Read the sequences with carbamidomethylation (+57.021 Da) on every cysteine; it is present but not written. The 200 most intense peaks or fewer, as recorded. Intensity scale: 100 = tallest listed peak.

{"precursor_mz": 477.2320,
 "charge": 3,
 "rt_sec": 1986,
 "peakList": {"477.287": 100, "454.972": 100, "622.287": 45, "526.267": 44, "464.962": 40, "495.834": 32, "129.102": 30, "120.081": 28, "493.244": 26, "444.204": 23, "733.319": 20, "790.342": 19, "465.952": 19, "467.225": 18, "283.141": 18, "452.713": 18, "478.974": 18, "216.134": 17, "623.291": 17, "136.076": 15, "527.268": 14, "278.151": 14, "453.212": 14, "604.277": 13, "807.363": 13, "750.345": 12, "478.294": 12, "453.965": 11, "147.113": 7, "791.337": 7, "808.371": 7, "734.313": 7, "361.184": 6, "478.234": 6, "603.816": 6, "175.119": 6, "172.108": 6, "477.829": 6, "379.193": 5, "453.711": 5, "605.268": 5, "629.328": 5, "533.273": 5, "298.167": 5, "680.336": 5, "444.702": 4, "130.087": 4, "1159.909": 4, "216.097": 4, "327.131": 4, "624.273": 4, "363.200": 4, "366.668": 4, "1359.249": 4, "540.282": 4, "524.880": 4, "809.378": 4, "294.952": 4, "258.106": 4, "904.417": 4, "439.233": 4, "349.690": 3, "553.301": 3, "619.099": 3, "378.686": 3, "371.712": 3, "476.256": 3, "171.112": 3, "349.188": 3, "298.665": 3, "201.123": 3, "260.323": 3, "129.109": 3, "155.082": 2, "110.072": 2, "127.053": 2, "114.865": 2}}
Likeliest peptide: SKYFPGQESQMK (prob. 99%)
Chemical formula: C63H96N16O20S | Calculated mass: 1428.6708 Da | Matched intensity: 50% | Cleavages seen: 9 of 11 | Protein's organism: Homo sapiens | Measured neutral mass: 1428.674 Da | Order not fixed by the main ion series: S1-K2, S9-Q10
Peak annotations:
120.081,imm. F
129.102,y1-H2O
130.087,y1-NH3
136.076,imm. Y
147.113,y1
155.082,int PG
216.097,int SQ
216.134,b2
258.106,int QE
278.151,y2
283.141,int PGQ
361.184,b3-H2O
366.668,y6-H2O++
379.193,b3
439.233,int KYF
444.204,y8-NH3++
444.702,y8-NH3++ isotope
452.713,y8++
453.212,y8++ isotope
453.711,y8++ 2nd isotope
493.244,y4
526.267,b4
527.268,b4 isotope
604.277,y5-H2O
605.268,y5-NH3
622.287,y5
623.291,y5 isotope
680.336,b6
733.319,y6-NH3
750.345,y6
790.342,y7-NH3
807.363,y7
808.371,y7 isotope
809.378,y7 2nd isotope
904.417,y8

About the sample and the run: Sample from Homo sapiens. Proteolysis: trypsin. Fragmentation mode: HCD.